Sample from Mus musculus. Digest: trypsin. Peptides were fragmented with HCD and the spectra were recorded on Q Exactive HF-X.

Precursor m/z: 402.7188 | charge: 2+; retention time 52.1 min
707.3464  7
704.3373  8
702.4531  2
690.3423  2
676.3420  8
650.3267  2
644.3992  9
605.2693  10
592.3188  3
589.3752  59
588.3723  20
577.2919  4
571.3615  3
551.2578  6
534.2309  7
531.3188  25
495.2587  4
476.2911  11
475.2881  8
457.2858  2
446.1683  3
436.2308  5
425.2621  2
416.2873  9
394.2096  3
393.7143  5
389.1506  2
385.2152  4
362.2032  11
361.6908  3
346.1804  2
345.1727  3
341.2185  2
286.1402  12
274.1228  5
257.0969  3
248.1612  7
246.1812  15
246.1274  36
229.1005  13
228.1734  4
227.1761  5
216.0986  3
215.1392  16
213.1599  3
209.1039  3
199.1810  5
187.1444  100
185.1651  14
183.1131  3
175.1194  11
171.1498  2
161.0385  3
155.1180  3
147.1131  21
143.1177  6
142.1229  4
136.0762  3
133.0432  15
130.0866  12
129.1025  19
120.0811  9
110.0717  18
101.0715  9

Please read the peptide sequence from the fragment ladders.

The precursor, m/z 402.7188 with charge state 2+, has neutral mass 803.423 Da.

From a start of water plus a proton (19.018), the y ions read from the C-terminal end:
y1 147.1131: +128.0953 = K
y2 246.1812: +99.0681 = V
y4 416.2873: +170.1061 = perhaps A + V, or G + L/I (order unknown)
y5 531.3188: +115.0315 = D
y6 644.3992: +113.0804 = L/I
How far from the last y ion to MH+? 160.03 = C(+57.02)

b series from the N-terminal end, starting value H+ (1.007):
b2 274.1228: +273.1155 = perhaps C(+57.02) + L/I, or S + W (order unknown)
b3 389.1506: +115.0278 = D
b4 446.1683: +57.0177 = G
Taking water and the last b ion from MH+ leaves 340.25 = a gap of unknown composition

Across the two ladders, b 446.1683 to the complement of y 246.1812: 113.09 = L/I

Peptide match C[Carbamidomethyl]LDGIVK; calc. mass 803.421 Da. The mass differences alone cannot distinguish L from I.

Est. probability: 99%
Assigned peaks: 147.1131: y(1), 246.1812: y(2), 416.2873: y(4), 531.3188: y(5), 644.3992: y(6), 274.1228: b(2), 389.1506: b(3), 446.1683: b(4), 129.1025: y(1)-H2O, 130.0866: y(1)-NH3, 228.1734: y(2)-H2O, 133.0432: a(1), 246.1274: a(2), 393.7143: precursor-H2O²⁺, 394.2096: precursor-NH3²⁺, 286.1402: internal LDG